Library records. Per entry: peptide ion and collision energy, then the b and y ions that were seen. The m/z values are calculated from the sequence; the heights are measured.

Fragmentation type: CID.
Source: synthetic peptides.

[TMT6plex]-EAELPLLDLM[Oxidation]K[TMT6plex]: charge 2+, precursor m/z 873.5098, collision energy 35
359.213 11 b1+
376.276 11 y1+
430.250 11 b2+
559.292 78 b3+
636.395 44 y3+
672.377 100 b4+
751.422 11 y4+
995.597 22 b7+
1074.643 89 y7+
1110.624 89 b8+
1187.727 22 y8+
1387.807 11 y10+

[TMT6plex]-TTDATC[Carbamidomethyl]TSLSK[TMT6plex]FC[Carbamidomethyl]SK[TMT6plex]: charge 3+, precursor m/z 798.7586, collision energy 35
331.218 6 b1+
376.276 7 y1+
432.266 4 b2+
463.308 6 y2+
547.292 56 b3+
564.336 7 y5++
607.852 15 y6++
618.330 8 b4+
623.338 14 y3+
664.394 8 y7++
707.910 12 y8++
719.377 7 b5+
758.434 6 y9++
770.407 27 y4+
812.934 12 b11++
838.449 11 y10++
879.408 5 b6+
886.469 10 b12++
888.973 4 y11++
924.492 100 y12++
966.484 7 b13++
980.456 4 b7+
982.005 6 y13++
1010.000 2 b14++
1032.529 17 y14++
1067.488 5 b8+
1127.665 5 y5+
1180.572 2 b9+
1214.697 7 y6+
1267.604 2 b10+
1327.781 2 y7+
1515.860 1 y9+

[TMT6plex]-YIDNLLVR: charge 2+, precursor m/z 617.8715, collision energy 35
175.119 11 y1+
250.681 3 y4++
274.187 8 y2+
365.216 31 y6++
387.271 8 y3+
393.234 78 b1+
500.355 42 y4+
506.318 58 b2+
614.398 39 y5+
621.345 28 b3+
729.425 31 y6+
735.387 53 b4+
842.509 61 y7+
848.472 97 b5+
961.556 100 b6+
1060.624 67 b7+

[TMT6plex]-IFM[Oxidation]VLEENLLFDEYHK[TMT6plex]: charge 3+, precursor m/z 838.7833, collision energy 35
343.254 6 b1+
376.276 50 y1+
403.224 6 y4++
490.323 12 b2+
513.335 56 y2+
534.272 19 y6++
590.814 19 y7++
637.358 12 b3+
676.398 31 y3+
704.377 100 y9++
736.427 25 b4+
768.898 12 y10++
805.441 19 y4+
849.511 25 b5+
920.468 38 y5+
978.553 25 b6+
1013.014 6 y14++
1067.536 44 y6+
1070.037 12 b15++
1086.548 12 y15++
1107.596 12 b7+
1180.620 25 y7+
1221.639 12 b8+
1334.723 19 b9+
1447.807 6 b10+

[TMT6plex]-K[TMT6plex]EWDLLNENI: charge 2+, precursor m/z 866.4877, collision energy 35
565.834 9 b5++
587.428 2 b1+
622.376 13 b6++
679.398 20 b7++
715.398 3 y6+
716.471 5 b2+
743.919 43 b8++
800.940 100 b9++
902.550 3 b3+
1016.505 3 y8+
1017.577 18 b4+
1130.661 6 b5+
1243.745 10 b6+
1357.788 3 b7+
1486.831 2 b8+